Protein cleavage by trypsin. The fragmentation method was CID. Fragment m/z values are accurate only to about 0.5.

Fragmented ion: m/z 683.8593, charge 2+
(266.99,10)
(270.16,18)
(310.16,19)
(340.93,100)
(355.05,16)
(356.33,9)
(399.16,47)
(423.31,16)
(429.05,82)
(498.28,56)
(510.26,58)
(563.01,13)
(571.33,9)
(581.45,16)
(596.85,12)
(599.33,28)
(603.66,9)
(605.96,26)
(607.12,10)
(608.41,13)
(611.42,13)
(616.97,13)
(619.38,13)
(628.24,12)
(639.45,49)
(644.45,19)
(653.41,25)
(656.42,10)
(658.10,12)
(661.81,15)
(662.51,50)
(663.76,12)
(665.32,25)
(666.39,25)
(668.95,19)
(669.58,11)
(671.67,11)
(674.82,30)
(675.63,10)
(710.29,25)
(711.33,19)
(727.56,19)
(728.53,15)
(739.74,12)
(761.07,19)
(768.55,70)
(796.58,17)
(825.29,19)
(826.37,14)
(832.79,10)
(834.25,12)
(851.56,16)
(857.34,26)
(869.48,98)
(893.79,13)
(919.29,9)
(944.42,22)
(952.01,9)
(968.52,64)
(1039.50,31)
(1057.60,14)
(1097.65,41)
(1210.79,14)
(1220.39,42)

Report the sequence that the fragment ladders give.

The precursor at m/z 683.8593 with charge 2+ has a neutral mass of 1365.704 Da.

y series read C-terminus first; origin at water plus a proton (19.018):
y2 310.16: +291.14 = perhaps C(+57.02) + M, or K/Q + Y (order unknown)
y3 423.31: +113.15 = L/I
y4 510.26: +86.95 = S
y5 639.45: +129.19 = E
y6 768.55: +129.10 = E
y7 869.48: +100.93 = T
y8 968.52: +99.04 = V
y9 1097.65: +129.13 = E
y10 1210.79: +113.14 = L/I
Mass difference, last y ion to MH+: 155.92 = perhaps R, or G + V (order unknown)

The b ions, taken from the N-terminus, build up from a proton (1.007):
b2 270.16: +269.15 = perhaps L/I + R (order unknown)
b3 399.16: +129.00 = E
b4 498.28: +99.12 = V
b5 599.33: +101.05 = T
b7 857.34: +258.01 = possibly E + E
b8 944.42: +87.08 = S
b9 1057.60: +113.18 = L/I
b10 1220.39: +162.79 = Y
The last b ion falls 128.31 short of MH+ minus water, which corresponds to K/Q

Putting the steps together: (155.92 Da)LEVTEESLY(K/Q). This is not a full sequence. L stands for leucine or isoleucine, which have the same mass.

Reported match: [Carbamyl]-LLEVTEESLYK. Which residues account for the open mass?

The gap of 155.92 is [Carbamyl]-L, calculated 156.090.
Total: 1365.703 Da calculated, 1365.704 Da from the precursor.

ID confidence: good
Matched peaks:
270.16: b2
310.16: y2
399.16: b3
423.31: y3
498.28: b4
510.26: y4
581.45: b5-18
599.33: b5
605.96: y10^2
639.45: y5
674.82: precursor-18^2
710.29: b6-18
768.55: y6
857.34: b7
869.48: y7
944.42: b8
968.52: y8
1039.50: b9-18
1057.60: b9
1097.65: y9
1210.79: y10
1220.39: b10